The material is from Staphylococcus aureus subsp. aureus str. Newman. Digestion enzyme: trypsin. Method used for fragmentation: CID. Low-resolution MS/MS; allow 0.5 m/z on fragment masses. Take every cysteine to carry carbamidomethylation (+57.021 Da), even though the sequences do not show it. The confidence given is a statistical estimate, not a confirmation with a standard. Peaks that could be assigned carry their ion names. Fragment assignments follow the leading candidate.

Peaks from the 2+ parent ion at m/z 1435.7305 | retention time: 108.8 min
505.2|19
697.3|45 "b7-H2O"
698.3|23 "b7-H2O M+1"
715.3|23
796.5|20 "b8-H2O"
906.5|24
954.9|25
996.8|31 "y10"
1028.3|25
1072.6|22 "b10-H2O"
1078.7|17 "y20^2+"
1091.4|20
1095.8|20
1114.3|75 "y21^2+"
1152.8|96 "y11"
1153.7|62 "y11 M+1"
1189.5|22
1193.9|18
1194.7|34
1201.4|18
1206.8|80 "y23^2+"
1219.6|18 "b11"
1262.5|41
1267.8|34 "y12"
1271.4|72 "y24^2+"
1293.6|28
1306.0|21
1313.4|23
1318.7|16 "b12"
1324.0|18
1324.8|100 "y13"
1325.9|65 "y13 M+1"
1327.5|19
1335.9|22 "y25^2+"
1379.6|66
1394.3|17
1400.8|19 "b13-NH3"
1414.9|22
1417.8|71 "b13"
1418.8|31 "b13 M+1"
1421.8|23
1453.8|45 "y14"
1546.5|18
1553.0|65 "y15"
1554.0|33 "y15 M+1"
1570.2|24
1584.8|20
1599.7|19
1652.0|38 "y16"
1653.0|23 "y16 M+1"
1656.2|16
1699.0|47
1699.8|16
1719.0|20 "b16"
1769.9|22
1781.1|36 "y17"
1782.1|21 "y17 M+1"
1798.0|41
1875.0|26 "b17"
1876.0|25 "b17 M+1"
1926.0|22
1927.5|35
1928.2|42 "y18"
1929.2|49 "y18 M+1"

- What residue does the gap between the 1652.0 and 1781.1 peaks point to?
  Delta = 129.1; match: glutamate (E) (residue mass 129.0).

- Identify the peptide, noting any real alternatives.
  SLEEGQAVEFEVVEGDRGPQAANVVKL [very strong, 99%]

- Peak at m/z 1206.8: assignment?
  The peak at m/z 1206.8 belongs to y23^2+, i.e. the last 23 residues (GQAVEFEVVEGDRGPQAANVVKL), charge 2+.

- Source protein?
  Cold shock protein CspA (cspA, Q7A2R8), residues 40 to 66.

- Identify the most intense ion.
  The signal at m/z 1324.8 corresponds to y13, namely the last 13 residues (GDRGPQAANVVKL), charge 1+.

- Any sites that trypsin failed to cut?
  2, C-terminal to R17 and K26.